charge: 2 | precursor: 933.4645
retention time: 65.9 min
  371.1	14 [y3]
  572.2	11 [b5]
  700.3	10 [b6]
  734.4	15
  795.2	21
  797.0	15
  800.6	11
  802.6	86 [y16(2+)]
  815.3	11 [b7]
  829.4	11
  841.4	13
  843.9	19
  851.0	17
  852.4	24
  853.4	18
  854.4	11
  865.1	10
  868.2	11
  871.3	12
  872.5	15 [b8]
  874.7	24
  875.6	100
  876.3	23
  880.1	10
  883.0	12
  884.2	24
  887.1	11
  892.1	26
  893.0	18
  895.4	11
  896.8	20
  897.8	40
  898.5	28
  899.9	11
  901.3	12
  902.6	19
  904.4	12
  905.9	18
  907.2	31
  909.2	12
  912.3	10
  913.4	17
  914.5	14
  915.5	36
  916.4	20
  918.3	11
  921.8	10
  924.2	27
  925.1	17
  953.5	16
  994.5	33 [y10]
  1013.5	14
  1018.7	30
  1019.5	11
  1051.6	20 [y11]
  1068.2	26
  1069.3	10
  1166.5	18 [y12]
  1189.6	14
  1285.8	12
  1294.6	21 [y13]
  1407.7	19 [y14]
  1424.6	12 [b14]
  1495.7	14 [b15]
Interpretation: DM[Oxidation]PVLQDGPPPGGFAPVR
How sure: firm, 99%
PTMs: oxidation on M2
Formula: C83H128N22O25S
Theoretical neutral mass: 1864.9142 Da
Precursor error: +0.1 ppm
Explained intensity: 23%
Cleavages seen: 8 of 17
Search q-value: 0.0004

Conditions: The proteins were cleaved with trypsin. Note that fragmentation was by CID. Fragment tolerance: 0.5 m/z.